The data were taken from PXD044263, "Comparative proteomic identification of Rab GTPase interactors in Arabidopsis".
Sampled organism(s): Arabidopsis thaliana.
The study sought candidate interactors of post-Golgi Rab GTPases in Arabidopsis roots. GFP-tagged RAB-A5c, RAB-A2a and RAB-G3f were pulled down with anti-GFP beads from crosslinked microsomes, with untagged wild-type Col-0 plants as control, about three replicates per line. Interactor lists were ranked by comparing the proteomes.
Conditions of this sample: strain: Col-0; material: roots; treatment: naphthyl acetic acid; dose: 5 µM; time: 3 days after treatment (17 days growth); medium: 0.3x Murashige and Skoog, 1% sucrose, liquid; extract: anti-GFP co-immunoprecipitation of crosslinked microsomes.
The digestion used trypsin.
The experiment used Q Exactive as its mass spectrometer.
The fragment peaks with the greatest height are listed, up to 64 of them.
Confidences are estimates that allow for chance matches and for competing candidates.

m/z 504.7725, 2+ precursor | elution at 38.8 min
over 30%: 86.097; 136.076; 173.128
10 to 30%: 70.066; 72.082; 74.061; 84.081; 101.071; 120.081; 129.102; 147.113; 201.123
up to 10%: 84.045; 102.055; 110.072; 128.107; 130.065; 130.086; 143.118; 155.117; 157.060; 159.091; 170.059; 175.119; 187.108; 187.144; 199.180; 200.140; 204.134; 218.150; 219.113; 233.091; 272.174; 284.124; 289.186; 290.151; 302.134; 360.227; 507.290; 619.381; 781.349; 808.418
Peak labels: 72.082 imm. V; 74.061 a1; 84.081 imm. K-NH3; 120.081 imm. F; 129.102 y1-H2O; 130.086 y1-NH3; 147.113 y1; 173.128 a2; 187.108 internal SV; 200.140 y2-H2O; 201.123 b2; 218.150 y2; 219.113 internal FA; 284.124 internal VDS-H2O; 289.186 y3; 290.151 internal FAA; 302.134 internal VDS; 360.227 y4; 507.290 y5; 808.418 y8
Sequence: TVDSVFAAAK
Probability correct: 99%
Formula: C45H73N11O15 | Monoisotopic mass: 1007.5288 Da | Error: +1.7 ppm | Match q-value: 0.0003 | Precursor neutral mass: 1007.530 Da | Order not shown by the fragments: T1-V2, D3-V5